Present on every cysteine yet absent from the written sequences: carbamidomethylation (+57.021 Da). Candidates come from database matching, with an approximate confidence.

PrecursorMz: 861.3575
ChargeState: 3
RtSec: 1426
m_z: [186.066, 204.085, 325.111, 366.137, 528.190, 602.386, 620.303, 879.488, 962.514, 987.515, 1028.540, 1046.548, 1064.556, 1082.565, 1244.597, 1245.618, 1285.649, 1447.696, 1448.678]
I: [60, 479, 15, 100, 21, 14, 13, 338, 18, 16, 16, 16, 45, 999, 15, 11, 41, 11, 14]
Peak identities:
204.085 → HexNAc oxonium
366.137 → HexHexNAc oxonium
528.190 → Hex2HexNAc oxonium
602.386 → y5
620.303 → b5
879.488 → Y0
1082.565 → Y1
1285.649 → Y2
1447.696 → Y3
Likeliest peptide: N[+1702.5813]YTQLLK
How sure: high, 90%
Elemental formula: C104H172N12O62 | Monoisotopic mass: 2581.0675 Da | Error: -6.5 ppm | Explained intensity: 90% | Backbone bonds with an ion: 2 of 6 | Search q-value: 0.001 | Organism: Sordaria macrospora | Residues whose order the peaks leave open: N1-Y2, T3-L5, L6-K7

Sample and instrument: This sample is of Sordaria macrospora origin. Conditions of this sample: strain: R19027 (wild type); genotype: wild type; genome: PRJNA391581; material: mycelium; time: 7 days; medium: BMM liquid medium; method: trypsin digestion, pH 8. Proteins were subjected to digestion with trypsin.